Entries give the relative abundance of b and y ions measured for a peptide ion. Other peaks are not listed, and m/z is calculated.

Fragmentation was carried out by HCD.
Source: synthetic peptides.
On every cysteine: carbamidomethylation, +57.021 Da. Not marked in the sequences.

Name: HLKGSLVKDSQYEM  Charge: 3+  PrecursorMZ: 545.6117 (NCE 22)
m/z 900.377 | height 2 | label y_7
m/z 863.546 | height 1 | label b_8
m/z 772.282 | height 1 | label y_6
m/z 749.385 | height 1 | label y_13(2+)
m/z 743.388 | height 100 | label b_13(2+)
m/z 735.451 | height 4 | label b_7
m/z 678.867 | height 67 | label b_12(2+)
m/z 636.383 | height 1 | label b_6
m/z 597.336 | height 25 | label b_11(2+)
m/z 533.306 | height 1 | label b_10(2+)
m/z 489.790 | height 3 | label b_9(2+)
m/z 442.164 | height 6 | label y_3
m/z 432.277 | height 4 | label b_8(2+)
m/z 379.245 | height 1 | label b_3
m/z 368.229 | height 4 | label b_7(2+)
m/z 318.695 | height 2 | label b_6(2+)
m/z 279.101 | height 12 | label y_2
m/z 251.150 | height 5 | label b_2
m/z 150.058 | height 53 | label y_1

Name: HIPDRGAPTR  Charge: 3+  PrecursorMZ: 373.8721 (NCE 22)
m/z 501.278 | height 2 | label y_5
m/z 491.775 | height 19 | label y_9(2+)
m/z 473.249 | height 2 | label b_9(2+)
m/z 435.233 | height 100 | label y_8(2+)
m/z 373.219 | height 6 | label y_3
m/z 329.193 | height 10 | label y_6(2+)
m/z 251.150 | height 20 | label b_2
m/z 175.119 | height 3 | label y_1

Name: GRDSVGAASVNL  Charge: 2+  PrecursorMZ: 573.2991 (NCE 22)
m/z 1014.496 | height 9 | label b_11
m/z 900.453 | height 100 | label b_10
m/z 801.385 | height 29 | label b_9
m/z 714.353 | height 36 | label b_8
m/z 643.316 | height 22 | label b_7
m/z 631.341 | height 5 | label y_7
m/z 574.320 | height 2 | label y_6
m/z 572.279 | height 4 | label b_6
m/z 515.257 | height 18 | label b_5
m/z 507.752 | height 32 | label b_11(2+)
m/z 503.282 | height 7 | label y_5
m/z 450.730 | height 8 | label b_10(2+)
m/z 432.245 | height 10 | label y_4
m/z 401.196 | height 12 | label b_9(2+)
m/z 357.680 | height 4 | label b_8(2+)
m/z 345.213 | height 7 | label y_3
m/z 246.145 | height 75 | label y_2
m/z 132.102 | height 4 | label y_1

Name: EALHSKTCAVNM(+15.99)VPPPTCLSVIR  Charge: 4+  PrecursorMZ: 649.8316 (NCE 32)
m/z 1139.624 | height 56 | label y_10
m/z 1042.571 | height 64 | label y_9
m/z 998.472 | height 19 | label b_9
m/z 945.519 | height 86 | label y_8
m/z 848.466 | height 26 | label y_7
m/z 747.418 | height 23 | label y_6
m/z 679.813 | height 44 | label b_12(2+)
m/z 606.296 | height 81 | label b_11(2+)
m/z 570.316 | height 39 | label y_10(2+)
m/z 521.789 | height 100 | label y_9(2+)
m/z 474.303 | height 28 | label y_4
m/z 473.263 | height 25 | label y_8(2+)
m/z 451.230 | height 26 | label b_4
m/z 201.087 | height 22 | label b_2
m/z 175.119 | height 41 | label y_1

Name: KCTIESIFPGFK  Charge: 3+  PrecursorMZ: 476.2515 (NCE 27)
m/z 924.483 | height 2 | label y_8
m/z 832.423 | height 26 | label b_7
m/z 795.440 | height 23 | label y_7
m/z 719.339 | height 37 | label b_6
m/z 708.408 | height 11 | label y_6
m/z 632.307 | height 15 | label b_5
m/z 595.324 | height 78 | label y_5
m/z 503.265 | height 21 | label b_4
m/z 448.255 | height 100 | label y_4
m/z 390.181 | height 6 | label b_3
m/z 360.173 | height 2 | label b_6(2+)
m/z 351.203 | height 11 | label y_3
m/z 316.657 | height 2 | label b_5(2+)
m/z 298.166 | height 10 | label y_5(2+)
m/z 294.181 | height 9 | label y_2
m/z 289.133 | height 3 | label b_2
m/z 224.631 | height 14 | label y_4(2+)
m/z 147.113 | height 3 | label y_1

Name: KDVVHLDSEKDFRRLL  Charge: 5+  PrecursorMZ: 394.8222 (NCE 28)
m/z 764.915 | height 2 | label y_12(2+)
m/z 696.386 | height 10 | label y_11(2+)
m/z 639.844 | height 13 | label y_10(2+)
m/z 582.330 | height 6 | label y_9(2+)
m/z 576.325 | height 2 | label y_14(3+)
m/z 543.302 | height 16 | label y_13(3+)
m/z 538.814 | height 2 | label y_8(2+)
m/z 510.279 | height 22 | label y_12(3+)
m/z 474.293 | height 13 | label y_7(2+)
m/z 464.593 | height 8 | label y_11(3+)
m/z 447.738 | height 1 | label b_8(2+)
m/z 442.266 | height 4 | label b_4
m/z 426.898 | height 3 | label y_10(3+)
m/z 422.882 | height 5 | label b_11(3+)
m/z 410.245 | height 15 | label y_6(2+)
m/z 404.222 | height 3 | label b_7(2+)
m/z 388.556 | height 12 | label y_9(3+)
m/z 352.732 | height 100 | label y_5(2+)
m/z 343.198 | height 4 | label b_3
m/z 316.531 | height 2 | label y_7(3+)
m/z 290.166 | height 2 | label b_5(2+)
m/z 244.129 | height 2 | label b_2
m/z 132.102 | height 9 | label y_1

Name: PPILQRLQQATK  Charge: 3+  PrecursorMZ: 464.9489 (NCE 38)
m/z 1198.727 | height 15 | label y_10
m/z 1085.643 | height 75 | label y_9
m/z 972.559 | height 31 | label y_8
m/z 946.583 | height 6 | label b_8
m/z 844.500 | height 17 | label y_7
m/z 818.525 | height 2 | label b_7
m/z 705.441 | height 3 | label b_6
m/z 688.399 | height 14 | label y_6
m/z 648.393 | height 89 | label y_11(2+)
m/z 599.867 | height 62 | label y_10(2+)
m/z 575.315 | height 8 | label y_5
m/z 573.343 | height 12 | label b_10(2+)
m/z 549.340 | height 3 | label b_5
m/z 543.325 | height 100 | label y_9(2+)
m/z 537.825 | height 40 | label b_9(2+)
m/z 486.783 | height 17 | label y_8(2+)
m/z 473.795 | height 34 | label b_8(2+)
m/z 447.256 | height 14 | label y_4
m/z 421.281 | height 7 | label b_4
m/z 409.766 | height 5 | label b_7(2+)
m/z 353.224 | height 8 | label b_6(2+)
m/z 319.198 | height 29 | label y_3
m/z 308.197 | height 12 | label b_3
m/z 248.160 | height 73 | label y_2
m/z 195.113 | height 12 | label b_2
m/z 147.113 | height 84 | label y_1

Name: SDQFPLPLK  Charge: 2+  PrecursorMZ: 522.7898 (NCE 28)
m/z 957.540 | height 2 | label y_8
m/z 898.467 | height 1 | label b_8
m/z 842.513 | height 14 | label y_7
m/z 785.383 | height 1 | label b_7
m/z 714.455 | height 51 | label y_6
m/z 688.330 | height 3 | label b_6
m/z 575.246 | height 3 | label b_5
m/z 567.386 | height 100 | label y_5
m/z 479.274 | height 1 | label y_8(2+)
m/z 478.193 | height 14 | label b_4
m/z 470.334 | height 8 | label y_4
m/z 421.760 | height 3 | label y_7(2+)
m/z 357.731 | height 1 | label y_6(2+)
m/z 357.250 | height 64 | label y_3
m/z 331.125 | height 39 | label b_3
m/z 284.197 | height 8 | label y_5(2+)
m/z 260.197 | height 3 | label y_2
m/z 203.066 | height 26 | label b_2
m/z 147.113 | height 11 | label y_1

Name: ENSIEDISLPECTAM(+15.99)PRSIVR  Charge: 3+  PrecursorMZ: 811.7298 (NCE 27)
m/z 1095.548 | height 17 | label y_19(2+)
m/z 1052.032 | height 10 | label y_18(2+)
m/z 995.490 | height 79 | label y_17(2+)
m/z 930.969 | height 65 | label y_16(2+)
m/z 873.456 | height 39 | label y_15(2+)
m/z 816.913 | height 100 | label y_14(2+)
m/z 773.397 | height 28 | label y_13(2+)
m/z 716.855 | height 91 | label y_12(2+)
m/z 688.278 | height 4 | label b_6
m/z 444.209 | height 5 | label b_4
m/z 331.125 | height 15 | label b_3
m/z 244.093 | height 10 | label b_2
m/z 175.119 | height 4 | label y_1

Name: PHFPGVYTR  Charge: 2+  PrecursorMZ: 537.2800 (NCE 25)
m/z 976.500 | height 3 | label y_8
m/z 839.441 | height 71 | label y_7
m/z 692.373 | height 89 | label y_6
m/z 635.330 | height 1 | label b_6
m/z 595.320 | height 2 | label y_5
m/z 538.298 | height 1 | label y_4
m/z 488.754 | height 36 | label y_8(2+)
m/z 479.240 | height 1 | label b_4
m/z 439.230 | height 1 | label y_3
m/z 420.224 | height 2 | label y_7(2+)
m/z 382.187 | height 22 | label b_3
m/z 346.690 | height 1 | label y_6(2+)
m/z 235.119 | height 100 | label b_2
m/z 175.119 | height 2 | label y_1

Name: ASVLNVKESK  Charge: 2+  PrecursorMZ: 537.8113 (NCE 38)
m/z 1003.578 | height 5 | label y_9
m/z 928.510 | height 1 | label b_9
m/z 916.546 | height 16 | label y_8
m/z 841.478 | height 4 | label b_8
m/z 817.478 | height 96 | label y_7
m/z 704.394 | height 100 | label y_6
m/z 590.351 | height 43 | label y_5
m/z 584.340 | height 34 | label b_6
m/z 502.293 | height 14 | label y_9(2+)
m/z 491.282 | height 70 | label y_4
m/z 485.272 | height 4 | label b_5
m/z 458.777 | height 15 | label y_8(2+)
m/z 409.243 | height 39 | label y_7(2+)
m/z 371.229 | height 6 | label b_4
m/z 363.187 | height 34 | label y_3
m/z 352.701 | height 11 | label y_6(2+)
m/z 295.679 | height 1 | label y_5(2+)
m/z 258.145 | height 41 | label b_3
m/z 234.145 | height 61 | label y_2
m/z 159.076 | height 46 | label b_2
m/z 147.113 | height 23 | label y_1

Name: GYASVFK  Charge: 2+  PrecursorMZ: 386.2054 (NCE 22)
m/z 714.382 | height 1 | label y_6
m/z 625.298 | height 1 | label b_6
m/z 551.319 | height 100 | label y_5
m/z 480.282 | height 21 | label y_4
m/z 478.230 | height 1 | label b_5
m/z 393.250 | height 4 | label y_3
m/z 379.161 | height 1 | label b_4
m/z 357.695 | height 6 | label y_6(2+)
m/z 294.181 | height 11 | label y_2
m/z 292.129 | height 4 | label b_3
m/z 240.644 | height 1 | label y_4(2+)
m/z 221.092 | height 30 | label b_2
m/z 147.113 | height 4 | label y_1